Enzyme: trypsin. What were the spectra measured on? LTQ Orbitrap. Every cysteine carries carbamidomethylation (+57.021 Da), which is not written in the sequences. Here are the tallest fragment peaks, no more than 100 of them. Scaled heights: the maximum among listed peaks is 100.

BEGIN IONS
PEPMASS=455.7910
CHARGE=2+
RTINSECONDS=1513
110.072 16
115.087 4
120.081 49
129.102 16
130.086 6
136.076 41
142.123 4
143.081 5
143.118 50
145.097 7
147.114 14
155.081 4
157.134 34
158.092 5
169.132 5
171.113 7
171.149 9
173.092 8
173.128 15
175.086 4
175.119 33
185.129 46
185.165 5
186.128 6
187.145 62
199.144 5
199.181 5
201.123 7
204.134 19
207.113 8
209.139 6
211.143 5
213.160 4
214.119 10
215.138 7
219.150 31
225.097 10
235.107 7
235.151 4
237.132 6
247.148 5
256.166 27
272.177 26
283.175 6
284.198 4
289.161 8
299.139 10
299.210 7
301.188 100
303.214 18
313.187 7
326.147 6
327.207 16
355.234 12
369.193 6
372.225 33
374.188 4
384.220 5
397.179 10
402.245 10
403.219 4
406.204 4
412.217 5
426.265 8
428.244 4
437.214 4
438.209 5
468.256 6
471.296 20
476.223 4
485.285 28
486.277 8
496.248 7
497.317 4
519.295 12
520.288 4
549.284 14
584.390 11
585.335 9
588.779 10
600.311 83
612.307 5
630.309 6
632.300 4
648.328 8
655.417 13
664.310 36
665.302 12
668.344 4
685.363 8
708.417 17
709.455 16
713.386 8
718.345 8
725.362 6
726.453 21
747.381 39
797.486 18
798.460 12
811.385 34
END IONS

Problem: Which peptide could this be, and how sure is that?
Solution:
- IAAAIVAPGK (99%)

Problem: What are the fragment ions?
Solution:
301.19  y3+
185.13  b2+
157.13  a2+
372.23  y4+
256.17  b3+
726.45  y8+
471.30  y5+
204.13  y2+
797.49  y9+
129.10  y1-H2O+
327.21  b4+
147.11  y1+
655.42  y7+
355.23  AAIV internal
214.12  AAA internal
299.21  a4+
283.18  y3-H2O+
130.09  y1-NH3+
284.20  AIV internal

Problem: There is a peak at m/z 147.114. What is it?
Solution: m/z: 147.114 | Ion: y1+ | Description: the last residue (K), charge 1+

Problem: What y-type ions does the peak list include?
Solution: y1, y2, y3, y4, y5, y7, y8 and y9.